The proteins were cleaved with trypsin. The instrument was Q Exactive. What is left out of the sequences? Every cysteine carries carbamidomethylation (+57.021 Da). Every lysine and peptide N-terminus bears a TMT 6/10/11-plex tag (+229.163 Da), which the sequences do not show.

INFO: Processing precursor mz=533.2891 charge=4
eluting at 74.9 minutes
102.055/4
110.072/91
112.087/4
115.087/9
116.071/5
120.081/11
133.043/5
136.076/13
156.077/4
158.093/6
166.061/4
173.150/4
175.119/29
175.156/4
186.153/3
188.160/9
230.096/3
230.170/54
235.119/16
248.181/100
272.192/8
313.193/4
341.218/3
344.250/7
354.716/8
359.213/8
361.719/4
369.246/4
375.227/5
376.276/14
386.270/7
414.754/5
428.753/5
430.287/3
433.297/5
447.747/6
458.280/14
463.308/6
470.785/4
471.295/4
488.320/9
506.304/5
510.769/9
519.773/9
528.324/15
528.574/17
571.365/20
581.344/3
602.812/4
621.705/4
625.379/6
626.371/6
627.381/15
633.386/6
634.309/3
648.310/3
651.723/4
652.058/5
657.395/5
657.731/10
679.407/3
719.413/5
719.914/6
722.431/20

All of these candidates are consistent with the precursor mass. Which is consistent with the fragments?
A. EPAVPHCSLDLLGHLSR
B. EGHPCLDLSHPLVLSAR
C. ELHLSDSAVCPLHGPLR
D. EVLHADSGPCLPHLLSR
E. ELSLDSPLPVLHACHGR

Answer: D

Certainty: confident, 99%
Explained peaks: 102.055 = E immonium, 110.072 = H immonium, 112.087 = R-NH3 immonium, 133.043 = C(cam) immonium, 158.093 = y1-NH3, 175.119 = y1, 230.170 = whole tag, 313.193 = y5²⁺, 354.716 = b4²⁺, 359.213 = b1, 361.719 = y6²⁺, 430.287 = a2, 447.747 = b6²⁺, 458.280 = b2, 471.295 = y4-NH3, 488.320 = y4, 510.769 = b8-H2O²⁺, 519.773 = b8²⁺, 571.365 = b3, 625.379 = y5, 648.310 = b10²⁺, 722.431 = y6